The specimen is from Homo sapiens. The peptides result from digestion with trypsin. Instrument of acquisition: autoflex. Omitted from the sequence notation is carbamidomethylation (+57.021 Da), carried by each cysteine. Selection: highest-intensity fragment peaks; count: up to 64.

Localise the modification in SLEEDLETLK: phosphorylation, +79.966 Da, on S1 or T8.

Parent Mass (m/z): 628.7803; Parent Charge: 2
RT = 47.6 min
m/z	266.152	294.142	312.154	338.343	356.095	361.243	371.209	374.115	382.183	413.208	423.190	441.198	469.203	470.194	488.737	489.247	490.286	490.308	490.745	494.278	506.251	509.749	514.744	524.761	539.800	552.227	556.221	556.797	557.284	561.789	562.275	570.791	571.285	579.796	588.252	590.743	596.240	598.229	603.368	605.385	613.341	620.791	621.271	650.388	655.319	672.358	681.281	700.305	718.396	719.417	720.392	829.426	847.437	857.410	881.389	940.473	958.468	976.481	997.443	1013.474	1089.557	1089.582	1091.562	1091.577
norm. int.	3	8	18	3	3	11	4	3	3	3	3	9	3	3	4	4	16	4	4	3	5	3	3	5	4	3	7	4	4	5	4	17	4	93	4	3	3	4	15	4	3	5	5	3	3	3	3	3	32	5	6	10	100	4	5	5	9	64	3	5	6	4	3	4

It sits on S1: S[+79.9663]LEEDLETLK. With the modification on S1 there is a fit to y6 at 718.396, y7 at 847.437 and y8 at 976.481; with it on T8 there is not.

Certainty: 0.99
Peak labels: 312.154 b3-H3PO4, 361.243 y3, 374.115 int. EED, 441.198 b4-H3PO4, 488.737 y8^2, 490.286 y4, 556.221 b5-H3PO4, 579.796 precursor-H3PO4^2, 603.368 y5, 718.396 y6, 829.426 y7-H2O, 847.437 y7, 958.468 y8-H2O, 976.481 y8, 1089.557 y9